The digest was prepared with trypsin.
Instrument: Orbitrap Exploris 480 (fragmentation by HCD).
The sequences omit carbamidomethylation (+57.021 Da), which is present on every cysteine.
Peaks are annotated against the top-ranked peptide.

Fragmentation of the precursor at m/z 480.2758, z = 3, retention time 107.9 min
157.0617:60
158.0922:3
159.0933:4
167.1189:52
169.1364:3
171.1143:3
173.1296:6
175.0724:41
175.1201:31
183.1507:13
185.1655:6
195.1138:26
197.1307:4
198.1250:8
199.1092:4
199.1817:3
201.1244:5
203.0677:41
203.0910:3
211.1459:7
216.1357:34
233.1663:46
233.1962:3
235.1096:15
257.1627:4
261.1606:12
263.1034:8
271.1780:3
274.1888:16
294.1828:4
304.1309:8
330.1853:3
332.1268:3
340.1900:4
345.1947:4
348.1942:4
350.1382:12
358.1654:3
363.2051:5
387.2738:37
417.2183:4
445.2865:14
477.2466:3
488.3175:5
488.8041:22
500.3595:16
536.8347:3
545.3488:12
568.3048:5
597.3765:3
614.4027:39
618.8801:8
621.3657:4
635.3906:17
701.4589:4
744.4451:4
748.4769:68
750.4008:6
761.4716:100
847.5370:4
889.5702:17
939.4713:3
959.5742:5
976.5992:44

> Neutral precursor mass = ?
Computed: 1437.806 Da. Method: (m/z − 1.00728) × 3.

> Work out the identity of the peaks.
y1-NH3 at 158.0922, internal-LS-CO at 173.1296, a2 at 175.0724, y1 at 175.1201, internal-SK-H2O at 198.1250, internal-LS at 201.1244, b2 at 203.0677, internal-SK at 216.1357, internal-FL-CO at 233.1663, internal-DF-CO at 235.1096, y2-NH3 at 257.1627, internal-FL at 261.1606, internal-DF at 263.1034, y2 at 274.1888, internal-FLS-H2O at 330.1853, b3-H2O at 332.1268, internal-SKF-H2O at 345.1947, internal-FLS at 348.1942, b3 at 350.1382, internal-SKF at 363.2051, y3 at 387.2738, y7++ at 445.2865, internal-SKFN at 477.2466, y8++ at 488.8041, y4 at 500.3595, y9-NH3++ at 536.8347, y9++ at 545.3488, y5-NH3 at 597.3765, y5 at 614.4027, y10++ at 618.8801, y6-NH3 at 744.4451, y6 at 761.4716, y7 at 889.5702, b8 at 939.4713, y8-NH3 at 959.5742, y8 at 976.5992

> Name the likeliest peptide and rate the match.
SDFLSKFNILVR (99%)

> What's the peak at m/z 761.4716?
The peak at m/z 761.4716 belongs to y6, i.e. the last 6 residues (FNILVR), charge 1+.

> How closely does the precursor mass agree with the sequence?
Error +5.3 ppm vs. calculated m/z 480.2733.

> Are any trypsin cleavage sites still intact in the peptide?
1 (after K6).